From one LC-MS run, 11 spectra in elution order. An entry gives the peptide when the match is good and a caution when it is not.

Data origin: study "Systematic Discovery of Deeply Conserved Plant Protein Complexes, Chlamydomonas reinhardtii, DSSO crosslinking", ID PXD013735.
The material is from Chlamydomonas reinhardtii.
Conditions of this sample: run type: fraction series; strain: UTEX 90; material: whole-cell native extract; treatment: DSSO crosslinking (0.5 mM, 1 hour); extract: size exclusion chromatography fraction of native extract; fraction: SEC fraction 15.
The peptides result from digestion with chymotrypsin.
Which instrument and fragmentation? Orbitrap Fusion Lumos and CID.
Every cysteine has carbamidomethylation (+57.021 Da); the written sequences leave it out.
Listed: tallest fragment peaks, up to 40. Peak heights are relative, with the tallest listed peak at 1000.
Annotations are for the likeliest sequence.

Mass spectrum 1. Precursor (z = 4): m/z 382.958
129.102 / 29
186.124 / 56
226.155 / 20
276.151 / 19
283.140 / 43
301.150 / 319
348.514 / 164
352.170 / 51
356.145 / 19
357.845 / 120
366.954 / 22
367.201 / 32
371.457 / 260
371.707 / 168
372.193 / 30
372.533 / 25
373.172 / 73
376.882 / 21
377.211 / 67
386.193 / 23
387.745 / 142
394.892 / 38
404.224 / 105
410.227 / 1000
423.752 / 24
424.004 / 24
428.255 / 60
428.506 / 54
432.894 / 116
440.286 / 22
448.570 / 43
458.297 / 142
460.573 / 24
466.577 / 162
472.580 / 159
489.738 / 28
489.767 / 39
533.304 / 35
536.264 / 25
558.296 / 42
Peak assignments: b2 at 186.12, int PK at 226.16, b5^2 at 276.15, b3-H2O at 283.14, b3 at 301.15, b9^3 at 357.85, y9^3 at 372.53, y10^3 at 410.23, b11^3 at 432.89, y4-H2O at 440.29, y11^3 at 448.57, y4 at 458.30, b12^3 at 466.58, y8^2 at 489.77, b9^2 at 536.26, y9^2 at 558.30
Sequence: GKDIHDKNYPKTL - near certain
Chemical formula: C68H109N19O21
Share of listed intensity explained: 57%
Cleavages seen: 7 of 12
Protein's organism: Chlamydomonas reinhardtii
Measured neutral mass: 1527.803 Da
Order not shown by the fragments: G1-K2, D6-Y9, P10-K11

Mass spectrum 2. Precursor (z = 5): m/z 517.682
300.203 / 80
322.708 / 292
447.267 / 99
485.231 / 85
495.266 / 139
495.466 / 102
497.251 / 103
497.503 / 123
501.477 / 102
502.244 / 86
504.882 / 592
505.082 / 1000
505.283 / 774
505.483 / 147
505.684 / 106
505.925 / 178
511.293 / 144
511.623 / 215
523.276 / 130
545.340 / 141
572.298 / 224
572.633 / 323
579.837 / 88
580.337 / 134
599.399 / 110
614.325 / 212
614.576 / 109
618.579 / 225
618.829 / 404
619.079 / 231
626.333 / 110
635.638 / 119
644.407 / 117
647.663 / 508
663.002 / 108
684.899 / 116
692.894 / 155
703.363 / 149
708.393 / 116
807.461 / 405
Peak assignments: b5^2 at 300.20, y5^2 at 322.71, parent-CH4SO^5 at 504.88, parent-CH4SO^5 isotope at 505.08, parent-CH4SO^5 2nd isotope at 505.28, parent-CH4SO^5 3rd isotope at 505.48, b13^3 at 523.28, y4 at 545.34, b14^3 at 572.30, b14^3 isotope at 572.63, b5 at 599.40, y5 at 644.41, b16^3 at 647.66
Sequence: SRKVKHIQGDRM(ox)DFPEVERKL - very likely
Chemical formula: C111H186N36O33S
Share of listed intensity explained: 52%
Cleavages seen: 5 of 20
Protein's organism: Chlamydomonas reinhardtii
Measured neutral mass: 2583.374 Da
Order not shown by the fragments: S1-K5, H6-D13, P15-E16, E18-L21

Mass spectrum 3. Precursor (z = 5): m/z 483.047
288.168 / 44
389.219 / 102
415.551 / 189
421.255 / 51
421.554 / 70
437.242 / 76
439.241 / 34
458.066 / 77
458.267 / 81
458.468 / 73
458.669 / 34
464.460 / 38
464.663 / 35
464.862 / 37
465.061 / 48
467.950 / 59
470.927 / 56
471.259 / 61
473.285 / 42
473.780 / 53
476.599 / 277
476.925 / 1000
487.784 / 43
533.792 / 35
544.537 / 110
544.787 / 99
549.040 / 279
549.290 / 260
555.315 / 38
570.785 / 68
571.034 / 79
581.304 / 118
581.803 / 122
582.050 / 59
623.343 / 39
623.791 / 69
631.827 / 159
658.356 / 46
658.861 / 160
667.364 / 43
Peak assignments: y10^3 at 389.22, y4-NH3 at 471.26, y9^2 at 533.79, b10^2 at 623.79
Sequence: SMEERKQEVEVHRDGLRAEL - toss-up
Measured neutral mass: 2410.199 Da

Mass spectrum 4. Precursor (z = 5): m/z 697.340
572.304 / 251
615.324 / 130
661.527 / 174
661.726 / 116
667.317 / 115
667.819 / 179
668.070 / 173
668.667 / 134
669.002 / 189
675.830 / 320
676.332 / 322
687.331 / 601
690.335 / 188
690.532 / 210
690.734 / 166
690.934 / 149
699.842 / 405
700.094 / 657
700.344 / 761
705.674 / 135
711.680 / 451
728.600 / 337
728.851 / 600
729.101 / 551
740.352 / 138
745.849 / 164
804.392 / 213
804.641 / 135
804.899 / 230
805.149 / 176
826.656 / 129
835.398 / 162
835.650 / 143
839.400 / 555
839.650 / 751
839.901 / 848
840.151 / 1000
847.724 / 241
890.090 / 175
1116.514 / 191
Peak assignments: b6 at 572.30, b12-NH3^2 at 667.32, b12-NH3^2 isotope at 667.82, y16^3 at 668.67, y16^3 isotope at 669.00, b12^2 at 675.83, b12^2 isotope at 676.33, b7 at 687.33, y17^3 at 711.68, b13^2 at 740.35, y11^2 at 745.85, b14^2 at 804.39, b14^2 isotope at 804.90, y21^3 at 890.09
Sequence: KGLSADDKKEYDEKAAKDKERYQKEMESY - very likely
Chemical formula: C149H236N40O54S
Share of listed intensity explained: 28%
Cleavages seen: 7 of 28
Protein's organism: Chlamydomonas reinhardtii
Measured neutral mass: 3481.664 Da
Order not shown by the fragments: K1-D6, K9-D12, A15-D18, K19-Y29

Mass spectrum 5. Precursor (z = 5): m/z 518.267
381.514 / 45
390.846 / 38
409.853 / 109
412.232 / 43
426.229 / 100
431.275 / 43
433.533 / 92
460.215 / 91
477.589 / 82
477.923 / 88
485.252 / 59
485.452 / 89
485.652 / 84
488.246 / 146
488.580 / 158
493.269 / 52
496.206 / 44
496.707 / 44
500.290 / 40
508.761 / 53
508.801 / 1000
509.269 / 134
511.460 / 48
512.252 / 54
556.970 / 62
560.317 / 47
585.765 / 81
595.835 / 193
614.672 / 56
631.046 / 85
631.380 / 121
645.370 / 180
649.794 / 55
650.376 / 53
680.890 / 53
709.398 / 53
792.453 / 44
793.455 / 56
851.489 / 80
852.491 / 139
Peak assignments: b9^3 at 390.85, b10^3 at 409.85, y7^2 at 431.28, b11^3 at 433.53, b7^2 at 460.22, y15^3 at 556.97, y9^2 at 560.32, b9^2 at 585.77, y10^2 at 595.84, y11^2 at 645.37, b11^2 at 649.79, y12^2 at 680.89, y13^2 at 709.40
Sequence: MSIRCRDNHGAVAEEALRRAKF - very likely
Chemical formula: C107H179N39O32S2
Share of listed intensity explained: 27%
Cleavages seen: 7 of 21
Protein's organism: Chlamydomonas reinhardtii
Measured neutral mass: 2586.299 Da
Order not shown by the fragments: M1-D7, N8-H9, A16-F22

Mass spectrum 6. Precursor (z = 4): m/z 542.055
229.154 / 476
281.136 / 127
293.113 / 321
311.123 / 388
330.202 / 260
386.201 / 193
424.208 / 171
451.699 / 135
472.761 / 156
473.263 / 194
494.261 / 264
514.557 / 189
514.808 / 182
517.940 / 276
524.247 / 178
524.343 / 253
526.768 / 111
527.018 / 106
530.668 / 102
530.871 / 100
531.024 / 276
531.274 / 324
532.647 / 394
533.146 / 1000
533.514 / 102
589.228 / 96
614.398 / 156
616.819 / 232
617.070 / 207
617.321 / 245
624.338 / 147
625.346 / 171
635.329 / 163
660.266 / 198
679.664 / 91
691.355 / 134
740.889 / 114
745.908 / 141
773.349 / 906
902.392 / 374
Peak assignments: b10^3 at 386.20, b13^3 at 494.26, b14^3 at 517.94, y6 at 614.40, b12^2 at 691.36, b13^2 at 740.89
Sequence: KRM(ox)PEGVRADPQVAAAARLL - toss-up; or AAAAAGARGAGAAKRAARGRGGRGG - long shot
More than one sequence is compatible with the scan.
Measured neutral mass: 2164.191 Da

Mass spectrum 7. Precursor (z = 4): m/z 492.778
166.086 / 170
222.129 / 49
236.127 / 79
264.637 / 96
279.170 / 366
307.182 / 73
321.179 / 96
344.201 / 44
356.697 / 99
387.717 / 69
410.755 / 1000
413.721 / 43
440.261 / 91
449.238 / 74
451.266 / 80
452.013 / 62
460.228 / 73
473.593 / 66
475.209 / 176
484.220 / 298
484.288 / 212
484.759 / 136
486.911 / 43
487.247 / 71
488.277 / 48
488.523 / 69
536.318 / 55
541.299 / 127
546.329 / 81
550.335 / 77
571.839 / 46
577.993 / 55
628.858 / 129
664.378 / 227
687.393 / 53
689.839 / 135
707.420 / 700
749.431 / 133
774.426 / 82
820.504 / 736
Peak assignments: b4^2 at 236.13, b5^2 at 264.64, b6^2 at 321.18, y5^2 at 344.20, b7^2 at 356.70, y6^2 at 387.72, b8^2 at 413.72, b9^2 at 449.24, y3 at 451.27, b14^3 at 473.59, b10^2 at 484.76, parent-H2O^4 at 488.28, parent-NH3^4 at 488.52, y9^2 at 536.32, b11^2 at 541.30, y4 at 550.34, y10^2 at 571.84, y16^3 at 577.99, y11^2 at 628.86, y12^2 at 664.38, y5 at 687.39, y14^2 at 749.43, y6 at 774.43
Sequence: HVPHGLANAALISHVIRY - near certain
Chemical formula: C90H142N28O22
Share of listed intensity explained: 31%
Cleavages seen: 13 of 17
Measured neutral mass: 1967.083 Da
Order not shown by the fragments: H1-V2, P3-H4, I16-Y18

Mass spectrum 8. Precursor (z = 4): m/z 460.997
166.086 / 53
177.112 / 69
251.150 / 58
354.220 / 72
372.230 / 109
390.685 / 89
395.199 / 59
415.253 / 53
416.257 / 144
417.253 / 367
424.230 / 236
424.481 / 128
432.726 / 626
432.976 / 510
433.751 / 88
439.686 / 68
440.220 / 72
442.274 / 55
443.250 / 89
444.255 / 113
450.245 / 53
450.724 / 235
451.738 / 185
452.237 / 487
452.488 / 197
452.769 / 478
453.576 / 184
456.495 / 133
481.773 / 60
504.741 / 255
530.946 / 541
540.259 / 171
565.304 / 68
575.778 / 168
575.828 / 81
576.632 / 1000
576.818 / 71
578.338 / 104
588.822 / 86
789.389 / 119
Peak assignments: y1 at 166.09, b2 at 251.15, b6^2 at 390.69, y8^2 at 417.25, y15^4 at 432.73, y15^4 isotope at 432.98, b7^2 at 440.22, y4 at 450.25, parent-H2O^4 at 456.50, y9^2 at 481.77, b8^2 at 504.74, y14^3 at 530.95, b9^2 at 540.26, b10^2 at 575.78, y15^3 at 576.63, y5 at 578.34, y11^2 at 588.82
Sequence: LHREEDVEAALKRAGF - near certain
Chemical formula: C80H129N25O25
Share of listed intensity explained: 56%
Cleavages seen: 11 of 15
Protein's organism: Chlamydomonas reinhardtii
Measured neutral mass: 1839.959 Da
Order not shown by the fragments: R3-E5, R13-G15

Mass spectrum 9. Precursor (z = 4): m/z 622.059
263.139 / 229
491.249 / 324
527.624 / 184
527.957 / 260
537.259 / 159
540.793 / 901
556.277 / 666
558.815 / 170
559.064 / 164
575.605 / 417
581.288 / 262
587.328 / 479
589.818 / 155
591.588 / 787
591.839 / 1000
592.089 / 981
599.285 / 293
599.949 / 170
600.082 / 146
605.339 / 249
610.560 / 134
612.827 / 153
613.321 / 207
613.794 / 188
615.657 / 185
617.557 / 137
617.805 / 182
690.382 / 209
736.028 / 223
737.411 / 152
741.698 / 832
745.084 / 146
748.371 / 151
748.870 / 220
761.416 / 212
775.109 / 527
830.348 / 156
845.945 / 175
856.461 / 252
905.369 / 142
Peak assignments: y2 at 263.14, y14^3 at 527.62, y14^3 isotope at 527.96, b14^3 at 537.26, b15^3 at 575.61, b16^3 at 599.29, parent-H2O^4 at 617.56, parent-NH3^4 at 617.81, y6 at 690.38, b20^3 at 741.70, b13^2 at 748.37, b13^2 isotope at 748.87, y7 at 761.42, b8 at 905.37
Sequence: CGEVKESDLARLHNDAIKADPF - very likely
Chemical formula: C106H169N31O36S
Share of listed intensity explained: 29%
Cleavages seen: 6 of 21
Protein's organism: Chlamydomonas reinhardtii
Measured neutral mass: 2484.207 Da
Order not shown by the fragments: C1-D8, L9-H13, I17-D20, P21-F22

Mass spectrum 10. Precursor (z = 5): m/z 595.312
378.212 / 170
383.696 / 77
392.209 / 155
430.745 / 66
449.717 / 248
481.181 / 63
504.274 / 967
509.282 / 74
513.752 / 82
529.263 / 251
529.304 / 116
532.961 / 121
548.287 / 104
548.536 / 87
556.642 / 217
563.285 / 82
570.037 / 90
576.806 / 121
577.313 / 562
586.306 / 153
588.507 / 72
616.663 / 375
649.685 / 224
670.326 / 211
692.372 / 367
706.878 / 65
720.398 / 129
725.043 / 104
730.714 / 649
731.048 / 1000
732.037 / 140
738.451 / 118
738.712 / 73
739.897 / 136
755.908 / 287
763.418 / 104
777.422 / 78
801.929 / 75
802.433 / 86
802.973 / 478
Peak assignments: b8-NH3^2 at 383.70, b8^2 at 392.21, b9^2 at 449.72, y8^2 at 504.27, b10^2 at 513.75, b11^2 at 563.29, y5-NH3 at 577.31, y16^3 at 616.66, y17^3 at 649.69, b7 at 670.33, y18^3 at 692.37, y19^3 at 730.71, y19^3 isotope at 731.05
Sequence: DGRVAGNIDQVNQILEVGSRQEGARKY - toss-up
Measured neutral mass: 2971.524 Da

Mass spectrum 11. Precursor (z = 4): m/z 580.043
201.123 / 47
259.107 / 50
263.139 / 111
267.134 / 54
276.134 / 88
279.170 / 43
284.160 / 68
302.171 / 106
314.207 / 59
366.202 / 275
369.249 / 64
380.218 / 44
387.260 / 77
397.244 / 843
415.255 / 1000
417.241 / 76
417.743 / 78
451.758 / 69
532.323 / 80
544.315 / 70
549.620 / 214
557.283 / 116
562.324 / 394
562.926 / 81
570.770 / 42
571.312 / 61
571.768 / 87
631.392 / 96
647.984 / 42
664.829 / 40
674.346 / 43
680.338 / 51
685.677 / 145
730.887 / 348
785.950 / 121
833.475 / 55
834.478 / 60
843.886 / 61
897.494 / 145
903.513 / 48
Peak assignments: y2 at 263.14, y4 at 532.32, b14^3 at 562.93, y5 at 631.39, b16^3 at 647.98, b11^2 at 664.83, b17^3 at 685.68, b14^2 at 843.89
Sequence: KERLPDDMLTENDEVRLPF - very likely
Chemical formula: C100H161N27O34S
Share of listed intensity explained: 12%
Cleavages seen: 5 of 18
Protein's organism: Chlamydomonas reinhardtii
Measured neutral mass: 2316.143 Da
Order not shown by the fragments: K1-E11, N12-E14, P18-F19